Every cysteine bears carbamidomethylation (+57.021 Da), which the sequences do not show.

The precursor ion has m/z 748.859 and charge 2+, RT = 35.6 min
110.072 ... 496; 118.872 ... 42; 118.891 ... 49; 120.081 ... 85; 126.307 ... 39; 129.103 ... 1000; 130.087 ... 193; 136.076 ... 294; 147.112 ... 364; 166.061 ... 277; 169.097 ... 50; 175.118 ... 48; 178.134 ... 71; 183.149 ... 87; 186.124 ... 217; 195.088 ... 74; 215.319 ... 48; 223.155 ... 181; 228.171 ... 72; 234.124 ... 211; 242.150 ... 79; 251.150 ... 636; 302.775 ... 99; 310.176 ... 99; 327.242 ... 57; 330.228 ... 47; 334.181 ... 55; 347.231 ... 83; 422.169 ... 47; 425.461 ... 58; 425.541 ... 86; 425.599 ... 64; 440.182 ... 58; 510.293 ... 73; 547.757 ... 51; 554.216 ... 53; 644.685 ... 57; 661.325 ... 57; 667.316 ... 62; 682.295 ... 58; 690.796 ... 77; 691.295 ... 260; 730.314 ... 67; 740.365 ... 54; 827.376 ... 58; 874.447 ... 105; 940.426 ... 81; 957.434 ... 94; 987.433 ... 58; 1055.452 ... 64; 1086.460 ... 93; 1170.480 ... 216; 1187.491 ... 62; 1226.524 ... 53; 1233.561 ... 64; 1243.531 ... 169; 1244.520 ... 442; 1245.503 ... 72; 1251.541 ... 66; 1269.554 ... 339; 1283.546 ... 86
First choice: KVVDDDEGEYTVK - secure
Mods: none
Elemental formula: C64H101N15O26
Theoretical neutral mass: 1495.7042 Da
Share of listed intensity explained: 35%
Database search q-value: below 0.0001
Source protein: Titin (sls, Q9I7U4)
Protein positions: 17340-17352
Organism: Drosophila melanogaster
Observed mass: 1495.703 Da
Order taken from the database: K1-V2, D6-E9
Explained peaks: 129.10: y1-H2O, 147.11: y1, 1269.55: y11, 136.08: imm Y, 1170.48: y10, 130.09: y1-NH3, 347.23: y3, 940.43: y8, 510.29: y4, 228.17: b2, 1251.54: b11, 1055.45: y9, 987.43: b9, 327.24: b3

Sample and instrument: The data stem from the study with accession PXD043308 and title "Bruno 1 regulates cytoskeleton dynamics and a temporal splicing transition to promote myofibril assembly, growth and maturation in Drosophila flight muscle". Material from Drosophila melanogaster was analysed. Recorded for this sample: material: flight muscle. Cleaved with trypsin. Data were collected with HCD fragmentation on Q Exactive HF.